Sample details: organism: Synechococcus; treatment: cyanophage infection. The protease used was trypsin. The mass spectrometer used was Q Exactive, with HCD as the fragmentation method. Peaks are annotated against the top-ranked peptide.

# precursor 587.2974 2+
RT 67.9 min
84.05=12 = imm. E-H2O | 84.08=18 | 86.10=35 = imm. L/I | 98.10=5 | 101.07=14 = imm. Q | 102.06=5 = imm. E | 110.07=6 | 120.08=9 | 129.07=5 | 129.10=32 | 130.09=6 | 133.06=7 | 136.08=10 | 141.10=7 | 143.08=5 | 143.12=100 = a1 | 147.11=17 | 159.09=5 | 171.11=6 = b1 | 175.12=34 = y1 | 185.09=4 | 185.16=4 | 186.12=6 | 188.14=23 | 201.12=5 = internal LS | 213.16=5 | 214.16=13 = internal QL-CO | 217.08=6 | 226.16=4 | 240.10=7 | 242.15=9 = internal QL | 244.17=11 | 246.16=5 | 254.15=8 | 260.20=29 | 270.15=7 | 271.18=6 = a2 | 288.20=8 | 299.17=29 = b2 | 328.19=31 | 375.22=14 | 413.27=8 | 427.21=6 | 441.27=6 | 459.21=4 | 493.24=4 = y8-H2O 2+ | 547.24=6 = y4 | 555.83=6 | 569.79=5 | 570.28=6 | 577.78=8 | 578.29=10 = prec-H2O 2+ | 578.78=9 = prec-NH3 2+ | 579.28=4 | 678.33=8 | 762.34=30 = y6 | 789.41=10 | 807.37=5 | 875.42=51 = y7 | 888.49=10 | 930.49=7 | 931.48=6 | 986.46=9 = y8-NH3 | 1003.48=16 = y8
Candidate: [+57.0215]-IQLSQEQDR - 85%
Formula: C47H80N16O19 | Calculated monoisotopic mass: 1172.5786 Da | Explained intensity: 50% | Bonds covered: 5 of 8